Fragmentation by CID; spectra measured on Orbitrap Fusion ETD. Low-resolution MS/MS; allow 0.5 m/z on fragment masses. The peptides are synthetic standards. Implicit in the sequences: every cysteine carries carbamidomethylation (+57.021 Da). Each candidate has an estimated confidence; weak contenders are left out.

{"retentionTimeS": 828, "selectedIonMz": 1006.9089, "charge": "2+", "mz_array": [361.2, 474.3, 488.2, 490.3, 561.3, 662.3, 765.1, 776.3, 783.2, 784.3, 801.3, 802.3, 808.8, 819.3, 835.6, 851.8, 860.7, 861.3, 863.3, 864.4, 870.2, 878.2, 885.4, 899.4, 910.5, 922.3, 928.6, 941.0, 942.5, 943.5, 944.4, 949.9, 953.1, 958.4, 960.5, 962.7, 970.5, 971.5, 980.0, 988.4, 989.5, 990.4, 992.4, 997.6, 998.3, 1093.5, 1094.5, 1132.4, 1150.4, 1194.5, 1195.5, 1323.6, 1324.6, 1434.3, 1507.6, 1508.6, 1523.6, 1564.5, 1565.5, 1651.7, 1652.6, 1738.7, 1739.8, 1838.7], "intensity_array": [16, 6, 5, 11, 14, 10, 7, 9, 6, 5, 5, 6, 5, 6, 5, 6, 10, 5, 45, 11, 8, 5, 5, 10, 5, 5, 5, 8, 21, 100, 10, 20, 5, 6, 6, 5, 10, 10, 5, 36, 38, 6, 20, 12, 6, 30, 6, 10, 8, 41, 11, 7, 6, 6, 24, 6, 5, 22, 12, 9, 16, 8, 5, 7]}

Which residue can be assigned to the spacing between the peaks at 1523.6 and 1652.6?
Delta = 129.0; match: glutamate (E) (residue mass 129.0).

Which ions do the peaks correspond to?
361.2 is y3 +GER | 490.3 is y4 +E | 561.3 is y5 +A | 776.3 is y7 +NT | 863.3 is y8 +S | 992.4 is y9 +E | 1093.5 is y10 +T | 1194.5 is y11 +T | 1323.6 is y12 +E | 1507.6 is y14 +PS | 1564.5 is y15 +G | 1651.7 is y16 +S | 1738.7 is y17 +S | 949.9 is y18^2+ +C | 819.3 is b8 | 1150.4 is b11 +TTE | 1523.6 is b15 | 1652.6 is b16 +E | 1838.7 is b18 +GE | 941.0 is y18-H2O^2+ | 488.2 is b5-H2O | 801.3 is b8-H2O | 802.3 is b8-NH3 | 1132.4 is b11-H2O | 662.3 is y6 or y12^2+ | 997.6 is parent-H2O^2+ | 864.4 is y8 isotope | 1094.5 is y10 isotope | 1195.5 is y11 isotope | 1324.6 is y12 isotope | 1508.6 is y14 isotope | 1565.5 is y15 isotope | 1739.8 is y17 isotope

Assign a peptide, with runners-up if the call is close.
NCSSGPSETTESNTAEGER [0.99]

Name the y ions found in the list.
y3, y4, y5, y7, y8, y9, y10, y11, y12, y14, y15, y16, y17 and y18.

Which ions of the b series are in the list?
b8, b11, b15, b16 and b18.

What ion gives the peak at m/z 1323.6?
m/z 1323.6, ion y12, the last 12 residues (ETTESNTAEGER), charge 1+.